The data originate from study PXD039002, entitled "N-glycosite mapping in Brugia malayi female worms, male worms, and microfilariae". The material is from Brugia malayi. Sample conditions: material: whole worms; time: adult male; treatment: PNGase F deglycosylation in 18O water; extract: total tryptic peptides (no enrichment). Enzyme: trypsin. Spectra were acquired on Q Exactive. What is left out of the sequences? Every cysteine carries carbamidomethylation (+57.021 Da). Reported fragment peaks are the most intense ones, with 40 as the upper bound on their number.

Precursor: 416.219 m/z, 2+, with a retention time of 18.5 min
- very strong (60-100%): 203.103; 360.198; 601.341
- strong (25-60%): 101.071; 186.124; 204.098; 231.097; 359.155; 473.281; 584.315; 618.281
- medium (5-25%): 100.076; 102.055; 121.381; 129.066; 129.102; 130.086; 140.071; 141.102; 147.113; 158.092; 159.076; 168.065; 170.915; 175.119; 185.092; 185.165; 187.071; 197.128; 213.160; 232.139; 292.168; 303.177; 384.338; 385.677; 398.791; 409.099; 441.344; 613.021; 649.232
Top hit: TEQLGAGR (very strong)
Modifications: none
Matched intensity: 63%
Protein match: DnaJ homolog dnj-20 (Bma-dnj-20, A0A4E9F807)
Taxon: Brugia malayi
Neutral mass: 830.423 Da
What each peak is:
175.119 → y_1
232.139 → y_2
303.177 → y_3
360.198 → y_4
473.281 → y_5
601.341 → y_6
231.097 → b_2
359.155 → b_3
158.092 → y_1-NH3
584.315 → y_6-NH3
203.103 → a_2
129.066 → int. GA
101.071 → imm. Q
102.055 → imm. E